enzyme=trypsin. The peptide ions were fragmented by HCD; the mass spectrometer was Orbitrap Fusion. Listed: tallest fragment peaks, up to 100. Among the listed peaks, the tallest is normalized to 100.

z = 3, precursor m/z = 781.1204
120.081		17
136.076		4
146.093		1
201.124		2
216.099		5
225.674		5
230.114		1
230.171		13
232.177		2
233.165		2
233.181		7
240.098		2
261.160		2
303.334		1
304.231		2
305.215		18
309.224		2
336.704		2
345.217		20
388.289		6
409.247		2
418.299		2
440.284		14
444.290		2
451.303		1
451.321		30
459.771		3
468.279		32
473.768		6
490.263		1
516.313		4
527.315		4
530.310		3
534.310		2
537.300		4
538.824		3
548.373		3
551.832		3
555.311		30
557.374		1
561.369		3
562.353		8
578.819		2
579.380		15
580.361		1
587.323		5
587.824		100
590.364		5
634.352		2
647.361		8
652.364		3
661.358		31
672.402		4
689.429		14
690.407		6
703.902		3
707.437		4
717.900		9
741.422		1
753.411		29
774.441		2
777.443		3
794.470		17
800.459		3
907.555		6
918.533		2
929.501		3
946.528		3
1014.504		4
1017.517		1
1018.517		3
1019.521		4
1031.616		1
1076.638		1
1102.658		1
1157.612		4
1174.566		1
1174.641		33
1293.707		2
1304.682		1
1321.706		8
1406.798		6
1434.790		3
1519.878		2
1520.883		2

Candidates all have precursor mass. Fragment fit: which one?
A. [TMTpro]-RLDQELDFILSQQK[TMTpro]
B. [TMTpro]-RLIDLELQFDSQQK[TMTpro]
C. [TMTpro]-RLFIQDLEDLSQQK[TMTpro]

A fits best. The matched b and y ions number 18 for A, 5 for B and 8 for C.

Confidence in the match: 99%
Fragment matches:
451.321 y1
579.380 y2
707.437 y3
794.470 y4
907.555 y5
689.429 b3
345.217 b3 2+
409.247 b4 2+
946.528 b5
473.768 b5 2+
530.310 b6 2+
1174.641 b7
587.824 b7 2+
1321.706 b8
661.358 b8 2+
1434.790 b9
717.900 b9 2+
774.441 b10 2+
561.369 y2-H2O
562.353 y2-NH3
690.407 y3-NH3
777.443 y4-NH3
557.374 b2-NH3
672.402 b3-NH3
336.704 b3-NH3 2+
800.459 b4-NH3
929.501 b5-NH3
1157.612 b7-NH3
578.819 b7-H2O 2+
1304.682 b8-NH3
918.533 a5
1293.707 a8
1406.798 a9
201.124 internal-LS
216.099 internal-SQ
233.165 internal-FI-CO
261.160 internal-FI
120.081 immonium F
305.215 intact tag